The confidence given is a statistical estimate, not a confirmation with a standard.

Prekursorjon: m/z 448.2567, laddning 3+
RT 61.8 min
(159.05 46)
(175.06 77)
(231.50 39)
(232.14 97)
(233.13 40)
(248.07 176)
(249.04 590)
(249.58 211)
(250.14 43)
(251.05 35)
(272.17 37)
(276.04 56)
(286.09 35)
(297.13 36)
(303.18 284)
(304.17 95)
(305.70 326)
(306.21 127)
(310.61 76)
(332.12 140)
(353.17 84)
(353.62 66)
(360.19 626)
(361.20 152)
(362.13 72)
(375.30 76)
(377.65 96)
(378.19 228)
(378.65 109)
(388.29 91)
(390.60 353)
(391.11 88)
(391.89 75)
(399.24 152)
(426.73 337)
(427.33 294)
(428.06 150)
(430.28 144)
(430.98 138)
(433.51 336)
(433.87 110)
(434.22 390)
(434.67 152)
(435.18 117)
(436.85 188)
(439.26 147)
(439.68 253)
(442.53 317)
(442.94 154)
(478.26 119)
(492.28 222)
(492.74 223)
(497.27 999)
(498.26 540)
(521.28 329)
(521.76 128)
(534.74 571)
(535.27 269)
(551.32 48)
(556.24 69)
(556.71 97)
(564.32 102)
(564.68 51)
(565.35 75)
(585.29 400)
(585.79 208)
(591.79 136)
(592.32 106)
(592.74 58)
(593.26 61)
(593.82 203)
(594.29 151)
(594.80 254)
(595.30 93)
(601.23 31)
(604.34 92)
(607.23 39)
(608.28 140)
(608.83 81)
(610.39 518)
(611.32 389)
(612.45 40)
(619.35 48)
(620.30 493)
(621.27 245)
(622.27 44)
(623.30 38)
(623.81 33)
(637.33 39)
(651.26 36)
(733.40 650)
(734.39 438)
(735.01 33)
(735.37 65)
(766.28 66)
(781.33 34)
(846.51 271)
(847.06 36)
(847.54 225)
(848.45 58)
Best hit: (+304.21)-EWLLHQGR
P(correct): 0.99
Mods: a TMTpro tag on the N-terminus | Elemental formula: C55[13C]7H96N16[15N]2O15 | Calculated monoisotopic mass: 1341.7478 Da | Precursor mass error: +0.3 ppm | Matched intensity: 37% | Species: Streptomyces formicae | Order taken from the database: none
Peaks accounted for: 497.27: y4 | 733.40: b3 | 360.19: y3 | 249.04: y4²⁺ | 610.39: y5 | 620.30: b2 | 585.29: b7²⁺ | 434.22: b1 | 305.70: y5²⁺ | 442.53: precursor-H2O³⁺ | 846.51: b4 | 621.27: b2 iso1 | 492.74: b5²⁺ | 361.20: y3 iso1 | 592.32: a2 | 232.14: y2 | 175.06: y1 | 159.05: immonium W

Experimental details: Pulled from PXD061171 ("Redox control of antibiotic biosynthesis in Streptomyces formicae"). The material is from Streptomyces formicae. The sample: material: whole-cell biomass; medium: SFM agar; time: 5 days growth. Proteolytic enzyme: trypsin. Data were collected with CID fragmentation on Orbitrap Eclipse. Low-resolution MS/MS; allow 0.5 m/z on fragment masses.